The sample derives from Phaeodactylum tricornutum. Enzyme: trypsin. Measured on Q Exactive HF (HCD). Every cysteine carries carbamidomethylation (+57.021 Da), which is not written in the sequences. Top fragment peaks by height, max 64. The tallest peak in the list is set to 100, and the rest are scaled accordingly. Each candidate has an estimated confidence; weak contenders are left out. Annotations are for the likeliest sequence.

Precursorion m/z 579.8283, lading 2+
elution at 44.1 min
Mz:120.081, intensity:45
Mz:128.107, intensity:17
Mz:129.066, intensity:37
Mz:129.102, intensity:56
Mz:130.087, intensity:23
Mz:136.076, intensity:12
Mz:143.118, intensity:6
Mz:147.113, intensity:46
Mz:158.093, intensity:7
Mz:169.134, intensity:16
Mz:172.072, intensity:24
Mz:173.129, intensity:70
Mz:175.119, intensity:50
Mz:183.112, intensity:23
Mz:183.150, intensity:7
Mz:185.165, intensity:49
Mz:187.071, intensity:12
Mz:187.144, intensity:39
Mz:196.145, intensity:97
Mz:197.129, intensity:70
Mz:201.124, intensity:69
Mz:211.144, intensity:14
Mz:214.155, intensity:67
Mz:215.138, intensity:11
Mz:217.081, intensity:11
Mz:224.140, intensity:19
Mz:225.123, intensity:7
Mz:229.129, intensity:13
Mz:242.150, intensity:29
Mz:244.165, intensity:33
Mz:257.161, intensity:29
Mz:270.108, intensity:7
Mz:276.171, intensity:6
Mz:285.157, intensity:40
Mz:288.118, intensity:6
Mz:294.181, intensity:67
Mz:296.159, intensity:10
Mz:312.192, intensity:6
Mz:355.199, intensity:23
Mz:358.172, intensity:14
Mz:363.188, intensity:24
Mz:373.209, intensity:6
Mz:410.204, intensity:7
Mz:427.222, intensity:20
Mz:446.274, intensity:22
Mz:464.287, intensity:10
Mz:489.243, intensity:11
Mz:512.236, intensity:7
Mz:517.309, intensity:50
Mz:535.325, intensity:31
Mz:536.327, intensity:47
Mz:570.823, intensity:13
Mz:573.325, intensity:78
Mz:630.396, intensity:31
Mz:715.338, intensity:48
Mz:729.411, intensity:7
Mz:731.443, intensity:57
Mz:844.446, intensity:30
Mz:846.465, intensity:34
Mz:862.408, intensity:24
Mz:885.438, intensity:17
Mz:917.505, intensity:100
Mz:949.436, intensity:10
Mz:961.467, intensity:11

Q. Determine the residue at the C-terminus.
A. The residue is arginine (R).

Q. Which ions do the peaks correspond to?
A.
- 917.505: y9
- 214.155: a2
- 731.443: y7
- 517.309: y5
- 175.119: y1
- 846.465: y8
- 630.396: y6
- 242.150: b2
- 446.274: y4
- 224.140: b2-H2O
- 229.129: y2-NH3
- 570.823: p-H2O++
- 296.159: b3-NH3
- 512.236: b5-NH3
- 410.204: b4-H2O
- 270.108: int(ADT-H2O)
- 158.093: y1-NH3
- 225.123: b2-NH3
- 288.118: int(ADT)

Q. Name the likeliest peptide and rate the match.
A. QIADTLATVAR
Probability correct: 99%

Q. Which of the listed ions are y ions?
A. y1, y4, y5, y6, y7, y8 and y9.

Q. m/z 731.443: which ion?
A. Identity of m/z 731.443: y7 - the last 7 residues (TLATVAR), charge 1+.

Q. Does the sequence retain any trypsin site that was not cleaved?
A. The peptide contains none.

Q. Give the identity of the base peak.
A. Peak at m/z 917.505, assigned y9: the last 9 residues (ADTLATVAR), charge 1+.